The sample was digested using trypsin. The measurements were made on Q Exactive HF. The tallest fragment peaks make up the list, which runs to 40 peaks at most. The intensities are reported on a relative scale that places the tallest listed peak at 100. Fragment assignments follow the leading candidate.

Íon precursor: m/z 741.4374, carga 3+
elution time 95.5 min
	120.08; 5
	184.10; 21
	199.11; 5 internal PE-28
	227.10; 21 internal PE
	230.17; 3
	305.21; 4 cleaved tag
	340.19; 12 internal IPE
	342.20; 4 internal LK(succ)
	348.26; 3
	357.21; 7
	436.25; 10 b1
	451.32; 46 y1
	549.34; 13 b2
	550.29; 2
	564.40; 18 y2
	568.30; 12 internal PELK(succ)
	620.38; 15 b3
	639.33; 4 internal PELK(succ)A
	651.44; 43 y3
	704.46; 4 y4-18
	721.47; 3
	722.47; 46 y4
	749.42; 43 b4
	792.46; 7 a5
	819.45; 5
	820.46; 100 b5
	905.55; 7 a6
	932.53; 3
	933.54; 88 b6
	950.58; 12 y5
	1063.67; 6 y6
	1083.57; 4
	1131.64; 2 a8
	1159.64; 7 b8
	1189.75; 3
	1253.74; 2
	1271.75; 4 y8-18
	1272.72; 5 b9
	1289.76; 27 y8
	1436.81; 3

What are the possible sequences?
(tmtpro)-MIAEAIPELK(succ)ASIK(tmtpro)
P(correct): 90%

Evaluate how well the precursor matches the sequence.
Calculation gives m/z 741.4369, hence an error of +0.7 ppm.